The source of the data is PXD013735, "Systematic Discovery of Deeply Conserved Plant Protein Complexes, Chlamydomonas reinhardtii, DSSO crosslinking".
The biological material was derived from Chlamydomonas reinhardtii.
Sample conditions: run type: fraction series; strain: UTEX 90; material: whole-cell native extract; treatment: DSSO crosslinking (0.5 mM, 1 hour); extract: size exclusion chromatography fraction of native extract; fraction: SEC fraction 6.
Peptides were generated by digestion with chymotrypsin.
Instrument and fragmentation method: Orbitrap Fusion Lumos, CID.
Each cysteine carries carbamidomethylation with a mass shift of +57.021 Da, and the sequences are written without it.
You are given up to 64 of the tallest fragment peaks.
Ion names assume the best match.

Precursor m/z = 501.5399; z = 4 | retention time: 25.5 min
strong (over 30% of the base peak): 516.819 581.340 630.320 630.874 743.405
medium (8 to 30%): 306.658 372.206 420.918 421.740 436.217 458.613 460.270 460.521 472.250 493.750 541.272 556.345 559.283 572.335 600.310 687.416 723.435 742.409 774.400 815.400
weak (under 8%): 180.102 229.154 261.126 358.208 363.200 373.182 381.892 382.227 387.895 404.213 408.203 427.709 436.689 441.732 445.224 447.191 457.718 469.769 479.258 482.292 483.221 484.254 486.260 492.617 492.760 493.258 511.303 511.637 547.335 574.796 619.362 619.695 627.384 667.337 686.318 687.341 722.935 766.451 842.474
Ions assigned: 547.335 (y4); 516.819 (y9(2+)); 581.340 (y10(2+)); 387.895 (y10(3+)); 630.874 (y11(2+)); 420.918 (y11(3+)); 687.416 (y12(2+)); 458.613 (y12(3+)); 722.935 (y13(2+)); 482.292 (y13(3+)); 766.451 (y14(2+)); 511.303 (y14(3+)); 373.182 (b3); 472.250 (b4); 559.283 (b5); 630.320 (b6); 743.405 (b7); 372.206 (b7(2+)); 842.474 (b8); 421.740 (b8(2+)); 486.260 (b9(2+)); 572.335 (y10-18(2+)); 541.272 (b5-18); 306.658 (b6-18(2+)); 363.200 (b7-18(2+)); 358.208 (internal GAKT); 511.637 (y14(3+) M+1); 723.435 (y13(2+) M+1)
Best match: RESVSALVEGAKTKPRKF
Confidence: highly likely
Molecular formula: C88H151N27O26 | Monoisotopic mass: 2002.1324 Da | Intensity explained: 70% | Bonds covered: 8 of 17 | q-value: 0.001 | Precursor neutral mass: 2002.130 Da